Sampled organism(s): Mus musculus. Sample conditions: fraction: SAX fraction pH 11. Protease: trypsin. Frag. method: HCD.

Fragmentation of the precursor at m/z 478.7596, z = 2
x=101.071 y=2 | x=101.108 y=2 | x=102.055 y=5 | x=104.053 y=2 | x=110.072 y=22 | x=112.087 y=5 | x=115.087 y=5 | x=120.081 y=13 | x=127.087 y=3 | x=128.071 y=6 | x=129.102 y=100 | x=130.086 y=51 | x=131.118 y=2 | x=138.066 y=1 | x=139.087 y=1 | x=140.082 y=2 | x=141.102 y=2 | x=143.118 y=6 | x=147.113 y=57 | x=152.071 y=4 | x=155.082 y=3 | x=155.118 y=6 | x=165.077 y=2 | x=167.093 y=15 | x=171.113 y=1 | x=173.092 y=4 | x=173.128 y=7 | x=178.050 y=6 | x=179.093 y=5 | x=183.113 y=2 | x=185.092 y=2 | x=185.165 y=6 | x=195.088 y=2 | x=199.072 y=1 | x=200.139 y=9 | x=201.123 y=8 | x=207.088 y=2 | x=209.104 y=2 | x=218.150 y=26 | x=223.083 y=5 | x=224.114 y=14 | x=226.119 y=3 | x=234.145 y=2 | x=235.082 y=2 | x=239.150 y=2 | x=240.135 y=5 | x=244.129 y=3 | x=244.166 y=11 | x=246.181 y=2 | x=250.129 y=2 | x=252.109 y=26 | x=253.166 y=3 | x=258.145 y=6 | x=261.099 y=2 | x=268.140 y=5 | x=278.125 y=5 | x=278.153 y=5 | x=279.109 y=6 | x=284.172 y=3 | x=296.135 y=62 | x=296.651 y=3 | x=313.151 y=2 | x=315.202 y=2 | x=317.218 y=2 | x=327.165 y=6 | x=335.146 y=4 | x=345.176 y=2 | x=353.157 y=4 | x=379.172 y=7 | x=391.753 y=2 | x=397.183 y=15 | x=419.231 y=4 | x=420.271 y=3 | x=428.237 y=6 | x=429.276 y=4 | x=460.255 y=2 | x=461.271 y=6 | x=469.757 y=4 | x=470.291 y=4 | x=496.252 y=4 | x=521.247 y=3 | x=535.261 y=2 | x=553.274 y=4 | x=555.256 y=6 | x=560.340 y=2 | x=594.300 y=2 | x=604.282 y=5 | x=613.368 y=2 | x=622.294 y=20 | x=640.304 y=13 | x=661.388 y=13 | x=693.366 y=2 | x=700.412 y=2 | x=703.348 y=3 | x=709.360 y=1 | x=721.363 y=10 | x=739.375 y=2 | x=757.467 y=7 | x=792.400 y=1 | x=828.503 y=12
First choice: TH(cam)TVGSVAK - 70%; alternatively (cam)-THTVGSVAK - 20%
Protein: Villin-1 (Vil1, Q62468)
Marked peaks under the best match: y1-H2O (129.102) | b2 (296.135) | y1 (147.113) | y1-NH3 (130.086) | y2 (218.150) | immonium H (110.072) | b6-H2O (622.294) | b3 (397.183) | y7 (661.388) | b6 (640.304) | b7-H2O (721.363) | y2-H2O (200.139) | y2-NH3 (201.123) | b3-H2O (379.172) | int. VA-CO (143.118) | y5 (461.271) | y8²⁺ (428.237) | int. TVG (258.145) | a2 (268.140) | b2-H2O (278.125) | int. TVG-H2O (240.135) | b5 (553.274) | y8-H2O²⁺ (419.231) | precursor-H2O²⁺ (469.757) | b4 (496.252) | int. VGS-H2O (226.119) | int. VGS (244.129) | immonium K (101.108) | y6 (560.340) | b5-H2O (535.261) | y3 (317.218) | int. TVGS (345.176) | b7 (739.375) | int. VA (171.113) | b8-H2O (792.400)